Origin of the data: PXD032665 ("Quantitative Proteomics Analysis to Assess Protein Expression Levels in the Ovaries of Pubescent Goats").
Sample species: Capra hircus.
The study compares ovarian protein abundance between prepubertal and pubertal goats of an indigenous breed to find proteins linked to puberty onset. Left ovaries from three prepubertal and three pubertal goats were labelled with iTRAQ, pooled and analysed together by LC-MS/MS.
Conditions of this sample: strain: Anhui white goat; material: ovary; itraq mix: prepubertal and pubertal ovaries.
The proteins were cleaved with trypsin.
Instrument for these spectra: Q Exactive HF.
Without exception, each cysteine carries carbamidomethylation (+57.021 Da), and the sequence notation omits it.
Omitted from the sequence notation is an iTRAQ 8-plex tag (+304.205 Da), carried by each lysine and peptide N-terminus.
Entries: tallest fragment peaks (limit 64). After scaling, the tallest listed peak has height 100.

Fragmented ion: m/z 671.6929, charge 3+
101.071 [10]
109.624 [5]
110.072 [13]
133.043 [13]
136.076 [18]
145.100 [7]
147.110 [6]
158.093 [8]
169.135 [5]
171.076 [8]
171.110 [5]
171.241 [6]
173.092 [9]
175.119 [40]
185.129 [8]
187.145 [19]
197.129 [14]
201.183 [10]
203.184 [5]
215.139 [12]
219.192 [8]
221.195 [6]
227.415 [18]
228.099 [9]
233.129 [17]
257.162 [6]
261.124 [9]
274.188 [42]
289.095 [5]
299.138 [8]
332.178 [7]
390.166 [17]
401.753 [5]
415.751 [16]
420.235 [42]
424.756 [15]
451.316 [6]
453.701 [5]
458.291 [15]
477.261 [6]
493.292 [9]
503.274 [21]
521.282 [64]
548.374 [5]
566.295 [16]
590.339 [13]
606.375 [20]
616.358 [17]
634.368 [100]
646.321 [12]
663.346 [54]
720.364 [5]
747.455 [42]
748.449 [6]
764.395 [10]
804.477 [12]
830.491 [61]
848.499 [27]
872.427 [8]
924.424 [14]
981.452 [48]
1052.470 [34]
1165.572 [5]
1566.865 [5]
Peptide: DTLLTLAGCTPYEVR
Confidence: 0.99
Runners-up: none
Monoisotopic mass: 2012.0555 Da
Precursor error: +0.7 ppm
Explained intensity: 77%
Order not shown by the fragments: Y12-E13
Fragment matches: imm(C(cam)) at 133.043, imm(Y) at 136.076, y1-NH3 at 158.093, y1 at 175.119, LA internal at 185.129, TL-CO internal at 187.145, TL-H2O internal at 197.129, TL internal at 215.139, PY-CO internal at 233.129, y2-NH3 at 257.162, PY internal at 261.124, y2 at 274.188, AGC internal at 289.095, y5²⁺ at 332.178, PYE internal at 390.166, b1 at 420.235, y7-H2O²⁺ at 453.701, a2 at 493.292, b2-H2O at 503.274, b2 at 521.282, y4 at 566.295, a3 at 606.375, b3-H2O at 616.358, b3 at 634.368, y5-NH3 at 646.321, y5 at 663.346, b4 at 747.455, y6 at 764.395, b5-H2O at 830.491, b5 at 848.499, y7 at 924.424, y8 at 981.452, y9 at 1052.470, y10 at 1165.572